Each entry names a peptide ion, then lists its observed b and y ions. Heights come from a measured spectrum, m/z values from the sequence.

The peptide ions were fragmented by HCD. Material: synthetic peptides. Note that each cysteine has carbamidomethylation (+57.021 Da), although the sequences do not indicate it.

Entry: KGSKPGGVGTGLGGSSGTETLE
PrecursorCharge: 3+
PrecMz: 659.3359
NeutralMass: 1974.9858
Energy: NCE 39
productMz: [148.060,186.124,261.145,273.156,401.251,463.756,498.303,520.298,548.809,555.325,577.320,612.346,620.836,664.352,692.863,711.415,743.386,768.436,807.908,869.484,926.505,1039.589,1096.611,1153.632]
RelativeIntensity: [100,6,51,6,44,15,4,15,15,9,14,19,14,8,12,20,6,9,8,10,22,18,5,5]
annotation: ["y1","b2","y2","b3","b4","b11^2","b5","b12^2","b13^2","b6","b14^2","b7","b15^2","b16^2","b17^2","b8","b18^2","b9","b19^2","b10","b11","b12","b13","b14"]

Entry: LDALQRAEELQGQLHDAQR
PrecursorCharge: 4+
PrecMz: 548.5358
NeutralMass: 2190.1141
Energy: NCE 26
productMz: [175.119,229.118,300.155,313.654,370.196,374.215,413.239,462.736,489.242,513.764,526.765,550.948,583.307,593.635,626.300,631.329,647.829,655.008,693.351,712.350,739.385,747.868,924.465,1026.521]
RelativeIntensity: [1,21,7,2,1,2,1,7,4,1,3,5,5,26,6,28,3,100,79,2,3,1,3,2]
annotation: ["y1","b2","b3","y5^2","y6^2","y3","b4","y8^2","y4","b9^2","y9^2","y14^3","y10^2","y15^3","y5","y16^3","y11^2","y17^3","y18^3","y12^2","y6","y13^2","y8","b9"]

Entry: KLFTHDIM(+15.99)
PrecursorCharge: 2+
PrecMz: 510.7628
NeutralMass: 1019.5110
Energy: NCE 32
productMz: [166.053,242.186,279.137,314.184,316.639,371.698,389.255,394.164,428.240,490.302,531.223,627.361,632.271,742.388,779.339,855.472,892.423]
RelativeIntensity: [100,12,32,4,3,69,6,6,13,3,38,13,27,56,60,19,39]
annotation: ["y1","b2","y2","b5^2","y5^2","b6^2","b3","y3","b7^2","b4","y4","b5","y5","b6","y6","b7","y7"]

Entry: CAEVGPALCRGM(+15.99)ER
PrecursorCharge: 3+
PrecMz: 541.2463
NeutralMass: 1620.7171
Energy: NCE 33
productMz: [175.119,232.075,304.162,361.118,460.186,469.221,504.739,553.266,581.776,631.311,695.832,731.350]
RelativeIntensity: [12,41,1,48,1,2,2,22,100,62,85,27]
annotation: ["y1","b2","y2","b3","b4","y7^2","y8^2","y9^2","y10^2","y11^2","y12^2","y13^2"]

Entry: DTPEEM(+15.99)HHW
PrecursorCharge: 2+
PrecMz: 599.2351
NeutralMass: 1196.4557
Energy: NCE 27
productMz: [205.097,217.082,342.156,479.215,491.198,541.722,626.250,755.293,884.336,981.388]
RelativeIntensity: [2,7,3,1,100,6,2,4,3,14]
annotation: ["y1","b2","y2","y3","y7^2","y8^2","y4","y5","y6","y7"]

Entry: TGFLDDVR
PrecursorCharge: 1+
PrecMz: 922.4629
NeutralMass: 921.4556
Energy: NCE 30
productMz: [175.119,274.187,306.145,389.214,419.229,504.241,534.256,649.283]
RelativeIntensity: [19,100,11,23,2,3,2,5]
annotation: ["y1","y2","b3","y3","b4","y4","b5","b6"]

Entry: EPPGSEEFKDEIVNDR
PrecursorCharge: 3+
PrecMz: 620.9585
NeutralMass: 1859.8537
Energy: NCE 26
productMz: [175.119,227.103,404.189,494.757,503.257,568.291,616.341,632.812,697.333,740.849,745.384,769.360,817.886,860.411,988.506]
RelativeIntensity: [3,3,7,3,19,6,9,4,10,10,4,23,100,7,2]
annotation: ["y1","b2","y3","y8^2","y4","y9^2","y5","y10^2","y11^2","y12^2","y6","y13^2","y14^2","y7","y8"]

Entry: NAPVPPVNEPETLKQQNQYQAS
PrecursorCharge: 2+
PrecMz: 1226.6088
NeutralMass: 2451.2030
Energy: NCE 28
productMz: [186.087,283.140,382.208,789.425,918.468,938.955,966.428,1036.008,1074.540,1094.522,1134.069,1169.587,1174.088,1308.654,1534.750]
RelativeIntensity: [2,11,6,1,3,1,1,100,1,3,13,2,2,1,6]
annotation: ["b2","b3","b4","b8","b9","y16^2","y8","y18^2","b19^2","y9","y20^2","y21^2","b21^2","y11","y13"]

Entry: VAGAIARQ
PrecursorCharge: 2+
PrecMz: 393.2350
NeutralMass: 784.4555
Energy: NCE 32
productMz: [147.076,171.113,303.178,374.215,487.299,615.357]
RelativeIntensity: [13,29,6,15,23,100]
annotation: ["y1","b2","y2","y3","y4","y6"]

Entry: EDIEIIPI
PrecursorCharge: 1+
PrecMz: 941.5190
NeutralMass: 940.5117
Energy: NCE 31
productMz: [229.155,245.077,342.239,358.161,487.203,600.288]
RelativeIntensity: [25,15,7,49,100,55]
annotation: ["y2","b2","y3","b3","b4","b5"]

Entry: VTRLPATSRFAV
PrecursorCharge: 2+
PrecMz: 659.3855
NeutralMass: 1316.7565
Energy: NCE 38
productMz: [118.086,189.123,201.123,336.192,357.224,424.735,470.309,491.793,492.293,559.327,565.327,579.325,600.846,609.851,638.398,680.373,739.446,751.410,826.478,848.462,961.547]
RelativeIntensity: [3,6,9,1,26,4,8,20,8,5,4,3,9,100,7,4,5,5,3,56,17]
annotation: ["y1","y2","b2","y3","b3","y8^2","b4","b9^2","y4","y10^2","b10^2","y5","b11^2","y11^2","b6","y6","b7","y7","b8","y8","y9"]

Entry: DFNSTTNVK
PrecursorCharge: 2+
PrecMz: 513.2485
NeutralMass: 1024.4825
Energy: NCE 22
productMz: [147.113,246.181,263.103,360.224,377.146,382.201,455.735,461.272,464.178,562.320,649.352,763.394,879.384]
RelativeIntensity: [8,4,50,4,13,10,5,12,7,21,43,100,3]
annotation: ["y1","y2","b2","y3","b3","y7^2","y8^2","y4","b4","y5","y6","y7","b8"]

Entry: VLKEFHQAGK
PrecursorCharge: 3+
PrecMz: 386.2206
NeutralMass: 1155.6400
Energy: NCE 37
productMz: [147.113,204.134,213.160,270.648,275.171,344.182,403.230,408.704,470.297,472.751,540.289,687.357,754.425,816.400,944.495]
RelativeIntensity: [56,100,16,32,70,4,58,2,4,22,69,57,2,70,10]
annotation: ["y1","y2","b2","y5^2","y3","y6^2","y4","y7^2","b4","y8^2","y5","y6","b6","y7","y8"]